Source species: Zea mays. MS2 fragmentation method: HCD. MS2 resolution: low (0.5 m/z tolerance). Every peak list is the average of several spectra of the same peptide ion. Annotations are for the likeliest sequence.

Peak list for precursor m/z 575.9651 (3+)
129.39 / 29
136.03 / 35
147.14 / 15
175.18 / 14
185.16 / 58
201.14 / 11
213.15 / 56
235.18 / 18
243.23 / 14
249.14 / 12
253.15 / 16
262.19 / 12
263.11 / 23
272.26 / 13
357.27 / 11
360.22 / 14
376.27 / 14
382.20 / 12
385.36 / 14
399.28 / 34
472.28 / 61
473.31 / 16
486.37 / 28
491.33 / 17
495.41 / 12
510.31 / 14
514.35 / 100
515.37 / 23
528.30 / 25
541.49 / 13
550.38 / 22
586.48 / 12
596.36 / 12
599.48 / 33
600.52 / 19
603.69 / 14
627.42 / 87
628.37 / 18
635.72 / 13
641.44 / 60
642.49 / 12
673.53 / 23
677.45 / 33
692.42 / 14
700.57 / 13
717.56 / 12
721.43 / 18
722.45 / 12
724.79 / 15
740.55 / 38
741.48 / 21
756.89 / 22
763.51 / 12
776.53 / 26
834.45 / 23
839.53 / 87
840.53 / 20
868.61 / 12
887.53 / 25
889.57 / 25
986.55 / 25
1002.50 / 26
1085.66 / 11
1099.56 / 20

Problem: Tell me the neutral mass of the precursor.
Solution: Take the m/z, subtract 1.00728, multiply what remains by 3, and you get 1724.873 Da.

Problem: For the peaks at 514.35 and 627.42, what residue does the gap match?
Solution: Between the peaks lies a gap of 113.07, matching leucine or isoleucine (L/I), for which the residue mass is 113.08.

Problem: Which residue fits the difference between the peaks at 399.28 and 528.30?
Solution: The gap comes to 129.02. The residue that fits is glutamate (E), residue mass 129.04.

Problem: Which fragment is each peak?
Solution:
y1	147.14
y2	262.19
y3	399.28
y4	528.30
y5	641.44
y6	740.55
y7	887.53
y8	1002.50
y9	1099.56
y9++	550.38
b3	385.36
b4	514.35
b5	627.42
b7	839.53
b8	986.55
b9	1085.66
y3-NH3	382.20
y4-H2O	510.31
y9-H2O++	541.49
a3	357.27
a4	486.37
b4 isotope	515.37
b5 isotope	628.37
y5 isotope	642.49
y6 isotope	741.48
b7 isotope	840.53

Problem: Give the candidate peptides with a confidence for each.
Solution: REVEIPDFVIEHDK (confident)

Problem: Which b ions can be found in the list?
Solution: b3, b4, b5, b7, b8 and b9.